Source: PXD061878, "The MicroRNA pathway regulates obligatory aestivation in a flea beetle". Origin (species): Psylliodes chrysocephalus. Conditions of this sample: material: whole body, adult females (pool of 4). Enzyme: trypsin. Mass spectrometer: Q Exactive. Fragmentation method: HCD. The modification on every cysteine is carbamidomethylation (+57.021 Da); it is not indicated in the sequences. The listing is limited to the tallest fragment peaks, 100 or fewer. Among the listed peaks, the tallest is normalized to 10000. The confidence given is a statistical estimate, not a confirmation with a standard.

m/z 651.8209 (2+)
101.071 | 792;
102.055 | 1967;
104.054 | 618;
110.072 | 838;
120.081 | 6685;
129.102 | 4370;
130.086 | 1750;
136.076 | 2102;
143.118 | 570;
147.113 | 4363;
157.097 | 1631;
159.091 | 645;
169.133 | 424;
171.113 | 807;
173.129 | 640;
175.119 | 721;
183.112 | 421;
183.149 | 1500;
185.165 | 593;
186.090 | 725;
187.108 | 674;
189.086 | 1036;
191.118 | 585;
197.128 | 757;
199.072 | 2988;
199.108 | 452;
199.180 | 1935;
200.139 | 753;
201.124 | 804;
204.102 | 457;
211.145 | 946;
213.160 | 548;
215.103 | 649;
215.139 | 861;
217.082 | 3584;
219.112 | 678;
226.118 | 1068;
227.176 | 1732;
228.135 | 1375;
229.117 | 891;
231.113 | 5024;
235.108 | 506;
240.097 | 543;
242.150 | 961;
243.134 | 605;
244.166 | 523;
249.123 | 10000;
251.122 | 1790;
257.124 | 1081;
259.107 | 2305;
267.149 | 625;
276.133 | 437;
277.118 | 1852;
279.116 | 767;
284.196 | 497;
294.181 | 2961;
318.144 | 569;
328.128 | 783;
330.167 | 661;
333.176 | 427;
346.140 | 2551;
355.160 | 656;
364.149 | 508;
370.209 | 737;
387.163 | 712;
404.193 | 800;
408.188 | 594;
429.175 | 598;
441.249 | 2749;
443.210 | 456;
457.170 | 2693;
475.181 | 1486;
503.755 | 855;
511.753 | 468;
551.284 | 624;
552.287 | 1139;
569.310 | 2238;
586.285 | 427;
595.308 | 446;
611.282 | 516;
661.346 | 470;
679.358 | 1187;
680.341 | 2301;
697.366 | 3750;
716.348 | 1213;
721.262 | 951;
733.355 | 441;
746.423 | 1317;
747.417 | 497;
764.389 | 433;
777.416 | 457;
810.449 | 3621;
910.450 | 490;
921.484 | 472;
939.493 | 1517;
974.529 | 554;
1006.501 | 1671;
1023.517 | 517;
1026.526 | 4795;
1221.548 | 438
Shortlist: {"EFSEIQQFFK": 0.99}
Monoisotopic mass: 1301.6292 Da | Bond coverage: 8 of 9 | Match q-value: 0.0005 | Source protein: Fatty acyl-CoA reductase (PSYICH_LOCUS10448, A0A9P0D440) | Neutral mass: 1301.627 Da | Order not shown by the fragments: E1-F2
Fragment ions:
249.123  a2
120.081  imm(F)
1026.526  y8
129.102  y1-18
147.113  y1
697.366  y5
810.449  y6
217.082  internal SE
199.072  internal SE-18
294.181  y2
441.249  y3
346.140  b3-18
259.107  b2-18
680.341  y5-17
569.310  y4
102.055  a1
277.118  b2
130.086  y1-17
939.493  y7
475.181  b4-18
552.287  y4-17
257.124  internal QQ
189.086  internal SE-28
242.150  internal IQ
215.139  internal EI-28
404.193  internal QQF
101.071  imm(Q)
370.209  internal IQQ
330.167  internal SEI
243.134  internal EI
364.149  b3
235.108  internal FS
921.484  y7-18
276.133  internal QF